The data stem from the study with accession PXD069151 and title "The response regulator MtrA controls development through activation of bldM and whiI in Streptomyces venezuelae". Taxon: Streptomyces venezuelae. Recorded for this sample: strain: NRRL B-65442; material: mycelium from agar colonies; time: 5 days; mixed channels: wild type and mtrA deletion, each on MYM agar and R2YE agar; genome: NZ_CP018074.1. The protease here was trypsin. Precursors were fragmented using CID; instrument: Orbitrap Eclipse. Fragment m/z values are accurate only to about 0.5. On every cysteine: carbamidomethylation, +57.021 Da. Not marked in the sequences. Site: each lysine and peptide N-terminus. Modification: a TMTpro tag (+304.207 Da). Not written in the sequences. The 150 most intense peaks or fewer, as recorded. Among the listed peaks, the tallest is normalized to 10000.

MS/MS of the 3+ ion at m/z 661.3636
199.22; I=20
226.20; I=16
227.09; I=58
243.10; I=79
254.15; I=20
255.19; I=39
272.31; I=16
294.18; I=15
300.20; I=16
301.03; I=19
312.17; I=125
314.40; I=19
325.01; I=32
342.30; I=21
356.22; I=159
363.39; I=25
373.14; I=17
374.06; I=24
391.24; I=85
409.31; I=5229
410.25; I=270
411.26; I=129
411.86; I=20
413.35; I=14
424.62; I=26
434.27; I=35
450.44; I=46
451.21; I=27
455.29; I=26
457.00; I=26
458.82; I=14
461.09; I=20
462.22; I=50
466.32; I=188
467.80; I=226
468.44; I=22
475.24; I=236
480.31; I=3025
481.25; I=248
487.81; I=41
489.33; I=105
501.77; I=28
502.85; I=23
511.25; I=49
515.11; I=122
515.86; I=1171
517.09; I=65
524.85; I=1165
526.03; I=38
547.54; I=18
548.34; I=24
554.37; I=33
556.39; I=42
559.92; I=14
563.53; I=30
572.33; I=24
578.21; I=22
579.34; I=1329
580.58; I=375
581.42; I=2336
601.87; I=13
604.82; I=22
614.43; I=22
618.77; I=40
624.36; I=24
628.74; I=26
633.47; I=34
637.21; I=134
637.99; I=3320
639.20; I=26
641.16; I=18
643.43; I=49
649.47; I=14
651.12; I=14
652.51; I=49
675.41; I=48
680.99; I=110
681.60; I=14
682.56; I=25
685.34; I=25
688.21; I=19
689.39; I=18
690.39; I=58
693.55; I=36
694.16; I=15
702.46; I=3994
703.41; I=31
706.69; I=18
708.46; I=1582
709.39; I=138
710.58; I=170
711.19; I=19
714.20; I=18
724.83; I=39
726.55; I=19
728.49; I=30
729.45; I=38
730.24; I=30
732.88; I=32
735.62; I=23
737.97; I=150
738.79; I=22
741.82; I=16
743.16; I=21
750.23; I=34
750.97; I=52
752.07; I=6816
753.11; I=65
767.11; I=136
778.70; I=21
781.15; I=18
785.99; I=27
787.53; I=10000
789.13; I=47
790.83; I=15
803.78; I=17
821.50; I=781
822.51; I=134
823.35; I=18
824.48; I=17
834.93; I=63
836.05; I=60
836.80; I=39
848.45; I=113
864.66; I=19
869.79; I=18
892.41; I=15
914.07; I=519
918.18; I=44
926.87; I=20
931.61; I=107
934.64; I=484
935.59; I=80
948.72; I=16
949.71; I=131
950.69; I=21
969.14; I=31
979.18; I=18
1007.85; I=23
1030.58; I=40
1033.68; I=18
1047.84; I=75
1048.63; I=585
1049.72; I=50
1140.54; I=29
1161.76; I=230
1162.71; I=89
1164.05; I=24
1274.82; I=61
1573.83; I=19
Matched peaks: 409.31 y4, 410.25 y4 M+1, 467.80 y9++, 475.24 b6++, 480.31 y5, 481.25 y5 M+1, 515.86 b7-H2O++, 524.85 b7++, 579.34 y6, 581.42 b8++, 637.99 b9++, 702.46 b10++, 708.46 y7, 709.39 y7 M+1, 752.07 b11++, 787.53 b12++, 821.50 y8, 822.51 y8 M+1, 914.07 b15++, 934.64 y9, 935.59 y9 M+1, 1048.63 b7, 1049.72 b7 M+1, 1161.76 b8, 1162.71 b8 M+1
Possible peptides:
  EIGDETVLLEVAPGVH (very strong)
Modifications: only the fixed ones
Formula: C82[13C]7H145N19[15N]2O29
Theoretical neutral mass: 1981.0693 Da
Precursor mass error: -0.1 ppm
Explained intensity: 89%
Bond coverage: 8 of 15
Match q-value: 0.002
From protein: Preprotein translocase subunit YajC (yajC, A0A5P2AY93)
Position in protein: 55-70
Organism: Streptomyces venezuelae
Precursor neutral mass: 1981.069 Da
Cleavage: one end was not made by the enzyme
Stretches of unproven order: E1-T6, P13-V15